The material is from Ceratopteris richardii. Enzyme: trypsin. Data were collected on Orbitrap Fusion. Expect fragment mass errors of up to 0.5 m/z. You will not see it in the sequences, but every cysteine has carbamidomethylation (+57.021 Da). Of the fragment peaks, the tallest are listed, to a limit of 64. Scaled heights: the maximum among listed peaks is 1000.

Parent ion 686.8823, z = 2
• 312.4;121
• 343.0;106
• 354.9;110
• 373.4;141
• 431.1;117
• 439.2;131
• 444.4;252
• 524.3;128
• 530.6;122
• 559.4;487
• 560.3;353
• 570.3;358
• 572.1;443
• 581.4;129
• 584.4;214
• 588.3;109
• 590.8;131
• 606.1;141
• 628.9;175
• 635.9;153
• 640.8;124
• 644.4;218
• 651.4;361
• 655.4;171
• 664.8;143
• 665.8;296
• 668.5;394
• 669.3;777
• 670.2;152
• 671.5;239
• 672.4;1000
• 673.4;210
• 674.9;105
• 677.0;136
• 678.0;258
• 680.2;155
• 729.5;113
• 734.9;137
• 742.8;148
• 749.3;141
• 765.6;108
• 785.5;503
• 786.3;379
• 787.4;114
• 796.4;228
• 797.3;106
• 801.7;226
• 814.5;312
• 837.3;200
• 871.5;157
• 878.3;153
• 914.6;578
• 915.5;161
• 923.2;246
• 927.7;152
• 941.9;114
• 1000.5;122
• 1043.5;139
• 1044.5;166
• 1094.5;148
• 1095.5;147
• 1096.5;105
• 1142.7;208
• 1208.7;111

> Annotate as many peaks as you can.
373.4 y3, 444.4 y4, 559.4 y5, 672.4 y6, 785.5 y7, 914.6 y8, 1142.7 y10, 572.1 y10^2, 588.3 b5, 814.5 b7, 1000.5 b9, 655.4 y6-NH3, 570.3 b5-H2O, 796.4 b7-H2O, 1208.7 b11-H2O, 678.0 precursor-H2O^2, 673.4 y6 isotope, 797.3 b7-H2O isotope, 915.5 y8 isotope

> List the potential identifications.
1. ETVEEILDALIK, very strong, 99%

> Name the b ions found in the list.
b5, b7 and b9.

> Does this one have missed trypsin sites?
There are none.

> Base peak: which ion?
The annotation at m/z 672.4 is y6, which stands for the last 6 residues (LDALIK), charge 1+.

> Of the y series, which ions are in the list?
y3, y4, y5, y6, y7, y8 and y10.